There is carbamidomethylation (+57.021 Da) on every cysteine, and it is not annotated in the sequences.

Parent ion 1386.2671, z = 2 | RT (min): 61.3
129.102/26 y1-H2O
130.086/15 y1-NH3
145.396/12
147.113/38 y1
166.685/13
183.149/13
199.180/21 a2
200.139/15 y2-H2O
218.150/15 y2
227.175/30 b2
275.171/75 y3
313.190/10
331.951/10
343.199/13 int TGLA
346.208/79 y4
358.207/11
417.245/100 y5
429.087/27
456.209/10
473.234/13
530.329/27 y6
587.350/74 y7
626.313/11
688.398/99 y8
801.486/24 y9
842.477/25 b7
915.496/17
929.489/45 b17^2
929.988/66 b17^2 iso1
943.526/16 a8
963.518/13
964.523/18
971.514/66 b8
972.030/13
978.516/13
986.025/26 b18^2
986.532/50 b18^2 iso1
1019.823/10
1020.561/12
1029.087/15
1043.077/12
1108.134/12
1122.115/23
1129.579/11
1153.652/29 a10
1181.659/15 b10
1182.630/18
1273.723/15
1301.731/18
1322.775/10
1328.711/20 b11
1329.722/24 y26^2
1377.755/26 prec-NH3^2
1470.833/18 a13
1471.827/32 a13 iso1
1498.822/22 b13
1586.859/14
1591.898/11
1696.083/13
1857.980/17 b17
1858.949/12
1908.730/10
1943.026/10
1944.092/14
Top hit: ILESDRKEPLFGISTGNLITGLAAGAK
How sure: very high
Mods: none
Elemental formula: C123H207N33O39
Calculated monoisotopic mass: 2770.5229 Da
Share of listed intensity explained: 72%
Backbone bonds with an ion: 17 of 26
Protein: Carbamoyl-phosphate synthase [ammonia], mitochondrial (CPS1, P31327)
Protein positions: 281-307

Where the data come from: This one is from Homo sapiens. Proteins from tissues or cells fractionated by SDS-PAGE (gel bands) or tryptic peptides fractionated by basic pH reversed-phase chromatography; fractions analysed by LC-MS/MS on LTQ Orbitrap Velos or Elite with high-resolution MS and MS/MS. Sample details: clinical group: histologically normal; time: fetal; material: liver; extract: SDS-PAGE gel protein fractionation; method: gel fractionation, LTQ Orbitrap Velos; fraction: 04. Protease used: trypsin. Peptides were fragmented with HCD.